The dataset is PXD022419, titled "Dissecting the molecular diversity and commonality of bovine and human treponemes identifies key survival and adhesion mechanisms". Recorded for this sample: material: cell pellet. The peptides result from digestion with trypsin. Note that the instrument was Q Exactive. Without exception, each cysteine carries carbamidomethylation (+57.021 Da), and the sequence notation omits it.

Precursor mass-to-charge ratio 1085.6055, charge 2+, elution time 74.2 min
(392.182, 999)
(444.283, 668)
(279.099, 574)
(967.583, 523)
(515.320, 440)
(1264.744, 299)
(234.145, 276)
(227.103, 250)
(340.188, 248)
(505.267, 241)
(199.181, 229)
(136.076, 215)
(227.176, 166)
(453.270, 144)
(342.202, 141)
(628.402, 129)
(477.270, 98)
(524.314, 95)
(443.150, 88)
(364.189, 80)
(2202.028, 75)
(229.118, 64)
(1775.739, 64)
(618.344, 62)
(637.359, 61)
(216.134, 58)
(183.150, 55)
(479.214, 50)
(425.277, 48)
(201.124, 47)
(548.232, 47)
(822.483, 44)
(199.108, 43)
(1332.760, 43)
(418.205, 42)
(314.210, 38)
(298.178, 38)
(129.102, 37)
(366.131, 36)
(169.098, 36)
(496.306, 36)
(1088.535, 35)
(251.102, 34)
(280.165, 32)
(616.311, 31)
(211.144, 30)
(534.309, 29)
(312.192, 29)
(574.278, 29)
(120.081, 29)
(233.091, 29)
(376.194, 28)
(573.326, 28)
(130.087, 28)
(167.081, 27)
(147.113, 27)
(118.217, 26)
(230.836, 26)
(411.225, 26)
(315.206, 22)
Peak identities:
147.113	y1 +K
234.145	y2 +S
444.283	y4 +PI
515.320	y5 +A
628.402	y6 +I
967.583	y9 +PEI
1264.744	y12 +PSL
279.099	b2 +YD
392.182	b3 +L
505.267	b4 +I
618.344	b5 +I
129.102	y1-H2O
130.087	y1-NH3
216.134	y2-H2O
251.102	a2
364.189	a3
477.270	a4
169.098	int AP
183.150	int LP-CO
199.108	int PE-CO
199.181	int LI-CO
201.124	int IS
211.144	int LP
227.103	int PE
227.176	int LI
229.118	int DL
280.165	int PSL-H2O
298.178	int PSL
314.210	int IIS
340.188	int LPE
342.202	int DLI
453.270	int LPEI
637.359	int PSLPEI
136.076	imm. Y
Proposed peptides:
#1 YDLIISSNPSLPEIIAPISK - confident, 99%
Chemical formula: C100H164N22O31 | Theoretical neutral mass: 2169.1933 Da | Error: +1.5 ppm | Intensity explained: 86% | Backbone bonds with an ion: 11 of 19 | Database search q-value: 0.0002 | Source protein: BMP family ABC transporter substrate-binding protein (tpn, A0A0B7GZX0) | Position in protein: 92-111 | Stretches of unproven order: Y1-D2, S6-N8, P9-L11, P12-I14, P17-I18